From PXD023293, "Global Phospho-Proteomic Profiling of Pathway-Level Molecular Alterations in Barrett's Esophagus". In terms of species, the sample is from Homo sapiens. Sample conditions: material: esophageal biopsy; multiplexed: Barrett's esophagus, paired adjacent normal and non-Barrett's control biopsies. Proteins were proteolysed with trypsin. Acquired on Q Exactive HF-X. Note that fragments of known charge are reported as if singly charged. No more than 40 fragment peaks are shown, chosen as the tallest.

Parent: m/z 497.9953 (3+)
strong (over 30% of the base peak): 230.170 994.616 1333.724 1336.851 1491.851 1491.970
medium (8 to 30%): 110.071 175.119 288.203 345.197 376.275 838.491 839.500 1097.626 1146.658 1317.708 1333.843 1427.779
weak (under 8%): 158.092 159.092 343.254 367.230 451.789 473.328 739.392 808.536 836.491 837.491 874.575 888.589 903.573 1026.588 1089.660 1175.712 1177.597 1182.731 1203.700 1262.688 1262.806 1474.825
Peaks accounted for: 376.28: y1+ +K[TMT6plex] | 343.25: b1+ +[TMT6plex]-L | 888.59: b4+ +K[TMT6plex]TS | 1491.97: precursor+ | 230.17: whole tag
Best candidate: [TMT6plex]-LK[TMT6plex]TSVEK[TMT6plex], probability 0.90
Modifications: a TMT 6/10/11-plex tag on the N-terminus, a TMT 6/10/11-plex tag on K2 and a TMT 6/10/11-plex tag on K7; Formula: C59[13C]12H125N12[15N]3O18; Calculated monoisotopic mass: 1490.9641 Da; Precursor mass error: +0.0 ppm; Share of listed intensity explained: 20%; Bond coverage: 3 of 6; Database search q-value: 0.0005; Source protein: C-type lectin domain family 4 member K (CD207, Q9UJ71); Residues whose order the peaks leave open: K2-S4, V5-E6